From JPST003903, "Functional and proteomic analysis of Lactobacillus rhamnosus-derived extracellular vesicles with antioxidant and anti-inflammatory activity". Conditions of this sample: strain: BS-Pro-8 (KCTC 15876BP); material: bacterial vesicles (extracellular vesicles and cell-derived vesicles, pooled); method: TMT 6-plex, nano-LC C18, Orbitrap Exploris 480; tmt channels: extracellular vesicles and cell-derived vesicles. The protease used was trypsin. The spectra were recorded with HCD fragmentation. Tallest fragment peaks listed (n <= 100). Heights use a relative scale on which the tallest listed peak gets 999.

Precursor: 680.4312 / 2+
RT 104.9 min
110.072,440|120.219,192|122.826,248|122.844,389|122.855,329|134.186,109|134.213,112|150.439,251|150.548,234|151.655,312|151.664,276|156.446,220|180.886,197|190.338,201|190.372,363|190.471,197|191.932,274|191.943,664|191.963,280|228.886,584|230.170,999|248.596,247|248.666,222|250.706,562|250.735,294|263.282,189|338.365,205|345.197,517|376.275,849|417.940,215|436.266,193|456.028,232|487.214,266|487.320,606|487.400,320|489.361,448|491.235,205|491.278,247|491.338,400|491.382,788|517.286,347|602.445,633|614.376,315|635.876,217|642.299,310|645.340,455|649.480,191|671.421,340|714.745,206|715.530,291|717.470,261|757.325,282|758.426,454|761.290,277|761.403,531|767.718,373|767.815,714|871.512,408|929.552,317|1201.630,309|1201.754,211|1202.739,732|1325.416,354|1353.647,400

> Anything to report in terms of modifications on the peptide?
Yes, record a TMT 6/10/11-plex tag on the N-terminus, deamidation on N1 and a TMT 6/10/11-plex tag on K8.

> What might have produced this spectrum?
[TMT6plex]-N[Deamidated]ATQILLK[TMT6plex]
Certainty: 99%

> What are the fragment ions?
[(230.17, "cleaved tag"), (376.28, "y1+"), (602.45, "y3+"), (345.20, "b1+"), (645.34, "b4+"), (758.43, "b5+"), (489.36, "y2+"), (871.51, "b6+"), (517.29, "b3+"), (715.53, "y4+")]

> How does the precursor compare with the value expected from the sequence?
The deviation from the calculated m/z of 680.4342 is -4.4 ppm.

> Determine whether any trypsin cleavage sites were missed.
No site was missed.